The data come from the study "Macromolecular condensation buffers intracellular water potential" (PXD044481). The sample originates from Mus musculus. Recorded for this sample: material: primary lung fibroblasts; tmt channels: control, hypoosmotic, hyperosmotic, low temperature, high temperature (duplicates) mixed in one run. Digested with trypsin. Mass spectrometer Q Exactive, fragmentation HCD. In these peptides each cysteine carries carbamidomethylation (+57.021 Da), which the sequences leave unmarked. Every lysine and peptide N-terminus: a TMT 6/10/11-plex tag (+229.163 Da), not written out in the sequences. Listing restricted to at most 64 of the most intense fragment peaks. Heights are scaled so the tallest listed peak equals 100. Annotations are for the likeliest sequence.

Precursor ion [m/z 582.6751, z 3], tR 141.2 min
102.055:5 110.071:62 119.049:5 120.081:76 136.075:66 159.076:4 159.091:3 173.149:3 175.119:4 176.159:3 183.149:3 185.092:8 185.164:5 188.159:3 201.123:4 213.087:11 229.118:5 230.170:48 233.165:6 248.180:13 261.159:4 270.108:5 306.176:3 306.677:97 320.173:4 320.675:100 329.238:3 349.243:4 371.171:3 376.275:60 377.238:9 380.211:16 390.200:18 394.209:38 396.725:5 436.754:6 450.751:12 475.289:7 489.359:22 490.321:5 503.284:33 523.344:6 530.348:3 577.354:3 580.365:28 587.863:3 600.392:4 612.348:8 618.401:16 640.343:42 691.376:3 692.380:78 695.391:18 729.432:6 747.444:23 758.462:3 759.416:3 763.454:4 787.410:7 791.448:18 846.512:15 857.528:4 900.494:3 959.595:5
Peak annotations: b3^2 at 320.675, imm(F) at 120.081, imm(H) at 110.071, y1 at 376.275, whole tag at 230.170, b3 at 640.343, b4^2 at 394.209, b2 at 503.284, y4 at 747.444, y2 at 489.359, b1 at 390.200, y3 at 618.401, y5 at 846.512, b5^2 at 450.751, a3 at 612.348, a2 at 475.289, b4 at 787.410, int. FL-CO at 233.165, y4-H2O at 729.432, y6 at 959.595, imm(E) at 102.055, int. VE at 229.118, int. FL at 261.159, y3-H2O at 600.392, int. VE-CO at 201.123, b5 at 900.494, a4 at 759.416
First choice: CLHFLVEELK 90%
Modifications: only the fixed ones
Calculated monoisotopic mass: 1744.9952 Da
Matched intensity: 58%
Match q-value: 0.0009
Residues whose order the peaks leave open: none